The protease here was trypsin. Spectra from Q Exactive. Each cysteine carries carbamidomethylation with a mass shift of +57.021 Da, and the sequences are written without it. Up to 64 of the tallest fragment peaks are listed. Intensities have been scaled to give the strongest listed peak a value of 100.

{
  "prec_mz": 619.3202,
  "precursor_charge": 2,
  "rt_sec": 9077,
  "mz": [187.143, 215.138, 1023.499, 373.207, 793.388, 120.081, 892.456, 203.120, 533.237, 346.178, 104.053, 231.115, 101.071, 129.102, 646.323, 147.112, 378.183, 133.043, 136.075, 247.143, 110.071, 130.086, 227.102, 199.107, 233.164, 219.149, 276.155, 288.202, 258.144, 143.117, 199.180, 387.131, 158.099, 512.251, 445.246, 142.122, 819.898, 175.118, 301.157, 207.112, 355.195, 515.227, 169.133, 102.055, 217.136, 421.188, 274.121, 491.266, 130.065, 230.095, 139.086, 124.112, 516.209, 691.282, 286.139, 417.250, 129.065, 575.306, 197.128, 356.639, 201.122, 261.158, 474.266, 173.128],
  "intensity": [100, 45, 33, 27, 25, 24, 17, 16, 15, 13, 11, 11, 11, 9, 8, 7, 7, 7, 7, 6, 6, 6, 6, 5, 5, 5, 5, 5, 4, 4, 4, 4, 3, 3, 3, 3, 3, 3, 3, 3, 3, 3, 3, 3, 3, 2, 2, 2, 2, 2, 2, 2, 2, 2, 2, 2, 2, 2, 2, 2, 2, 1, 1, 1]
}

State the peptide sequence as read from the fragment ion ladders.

For the precursor at m/z 619.3202 in charge state 2+, the neutral mass is 1236.626 Da.

y ions in order from the C-terminus, measured from water plus a proton (19.018):
y1 147.112: +128.094 = K
y2 276.155: +129.043 = E
y3 373.207: +97.052 = P
y4 533.237: +160.030 = C(+57.02)
y5 646.323: +113.086 = L/I
y6 793.388: +147.065 = F
y7 892.456: +99.068 = V
y8 1023.499: +131.043 = M
Remaining mass between the last y ion and MH+: 214.13 = a mass that would fit L/I + T

b series | from N-terminus | start H+ (1.007):
b2 215.138: +214.131 = a mass that would fit L/I + T
b3 346.178: +131.040 = M
b4 445.246: +99.068 = V

From these steps alone: [214.131]MVFLCPEK. Each L may be isoleucine.

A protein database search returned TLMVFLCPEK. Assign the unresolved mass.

214.131 Da is TL, whose residues add up to 214.132.
The whole peptide comes to 1236.625 Da, against 1236.626 measured.

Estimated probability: 0.99
Peak identities:
102.06	immonium E
104.05	immonium M
120.08	immonium F
129.10	y1-H2O+
130.09	y1-NH3+
133.04	immonium C(cam)
147.11	y1+
187.14	a2+
197.13	b2-H2O+
199.11	internal PE-CO
203.12	internal MV-CO
215.14	b2+
219.15	internal VF-CO
227.10	internal PE
231.12	internal MV
233.16	internal FL-CO
247.14	internal VF
258.14	y2-H2O+
261.16	internal FL
274.12	internal LC
276.16	y2+
346.18	b3+
355.20	y3-H2O+
373.21	y3+
378.18	internal MVF
387.13	internal CPE
417.25	a4+
421.19	internal FLC
445.25	b4+
491.27	internal LMVF
512.25	y8++
515.23	y4-H2O+
516.21	y4-NH3+
533.24	y4+
646.32	y5+
793.39	y6+
892.46	y7+
1023.50	y8+